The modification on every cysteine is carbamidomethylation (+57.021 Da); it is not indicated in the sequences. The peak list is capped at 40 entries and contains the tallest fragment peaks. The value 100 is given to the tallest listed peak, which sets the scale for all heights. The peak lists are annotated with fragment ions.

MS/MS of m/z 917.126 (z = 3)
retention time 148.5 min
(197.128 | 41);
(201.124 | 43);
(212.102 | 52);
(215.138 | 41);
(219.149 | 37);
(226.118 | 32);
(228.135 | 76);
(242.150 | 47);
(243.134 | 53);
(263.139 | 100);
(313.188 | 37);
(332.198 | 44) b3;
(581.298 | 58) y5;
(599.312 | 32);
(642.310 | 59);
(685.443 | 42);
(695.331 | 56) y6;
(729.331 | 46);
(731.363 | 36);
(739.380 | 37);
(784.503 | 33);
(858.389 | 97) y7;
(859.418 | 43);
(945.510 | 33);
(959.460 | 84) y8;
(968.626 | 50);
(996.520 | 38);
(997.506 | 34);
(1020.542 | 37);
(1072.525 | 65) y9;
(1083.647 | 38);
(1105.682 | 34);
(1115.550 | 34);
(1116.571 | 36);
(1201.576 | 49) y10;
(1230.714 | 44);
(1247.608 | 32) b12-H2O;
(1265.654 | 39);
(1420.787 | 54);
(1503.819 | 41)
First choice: LAFVGYGPETETAVIELTYNYGVDK, probable
Mods: none; Formula: C127H189N27O41; Explained intensity: 26%; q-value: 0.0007; Protein: lactoylglutathione lyase (gloA, Q1LR98); Measured neutral mass: 2748.356 Da; Residues whose order the peaks leave open: L1-F3, V4-I15, Y21-K25

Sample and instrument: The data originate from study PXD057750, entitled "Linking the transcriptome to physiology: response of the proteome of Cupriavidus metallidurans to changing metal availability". The sample originates from Cupriavidus metallidurans CH34. The sample: medium: Tris-buffered mineral salt medium with sodium gluconate. The peptides come from proteins digested with trypsin. Fragmentation was carried out by HCD, with Orbitrap Exploris 480 as the instrument.